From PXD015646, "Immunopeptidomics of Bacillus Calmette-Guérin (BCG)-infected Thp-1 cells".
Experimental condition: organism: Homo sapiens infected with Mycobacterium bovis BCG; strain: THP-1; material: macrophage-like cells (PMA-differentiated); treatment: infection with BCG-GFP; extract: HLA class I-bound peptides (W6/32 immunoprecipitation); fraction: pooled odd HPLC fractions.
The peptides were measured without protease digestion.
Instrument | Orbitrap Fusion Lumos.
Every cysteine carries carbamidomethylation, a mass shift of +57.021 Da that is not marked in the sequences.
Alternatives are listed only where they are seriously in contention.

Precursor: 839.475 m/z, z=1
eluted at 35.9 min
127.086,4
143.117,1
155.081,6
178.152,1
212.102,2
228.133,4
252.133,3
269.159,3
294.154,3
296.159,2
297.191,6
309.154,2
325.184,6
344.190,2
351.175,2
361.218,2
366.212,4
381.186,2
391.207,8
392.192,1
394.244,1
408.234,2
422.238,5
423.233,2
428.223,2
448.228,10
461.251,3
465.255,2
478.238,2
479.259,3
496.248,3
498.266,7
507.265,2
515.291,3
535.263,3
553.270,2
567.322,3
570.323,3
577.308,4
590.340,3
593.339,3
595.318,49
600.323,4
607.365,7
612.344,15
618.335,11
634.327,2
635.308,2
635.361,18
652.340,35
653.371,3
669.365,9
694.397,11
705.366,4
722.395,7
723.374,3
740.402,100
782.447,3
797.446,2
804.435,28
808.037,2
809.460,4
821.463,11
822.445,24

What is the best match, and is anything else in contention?
GLGPPGRSV
Confidence in the match: secure, 99%

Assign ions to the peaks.
internal-GP-CO at 127.086, a2 at 143.117, internal-GP at 155.081, b3 at 228.133, internal-GPP at 252.133, a4 at 297.191, internal-GPPG at 309.154, b4 at 325.184, y3 at 361.218, a5 at 394.244, internal-PPGR at 408.234, b5 at 422.238, b6-H2O at 461.251, b6 at 479.259, y5-NH3 at 498.266, y5 at 515.291, y6-NH3 at 595.318, a7 at 607.365, y6 at 612.344, b7-NH3 at 618.335, b7 at 635.361, y7-NH3 at 652.340, y7 at 669.365, a8 at 694.397, b8-NH3 at 705.366, b8 at 722.395, y8 at 782.447, p-H2O at 821.463, p-NH3 at 822.445

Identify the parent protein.
Protein SPT2 homolog (SPTY2D1, Q68D10, Homo sapiens), residues 481 to 489.

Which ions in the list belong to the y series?
y3, y5, y6, y7 and y8.

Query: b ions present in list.
b3, b4, b5, b6, b7 and b8.

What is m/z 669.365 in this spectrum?
m/z 669.365 = y7; the last 7 residues (GPPGRSV), charge 1+.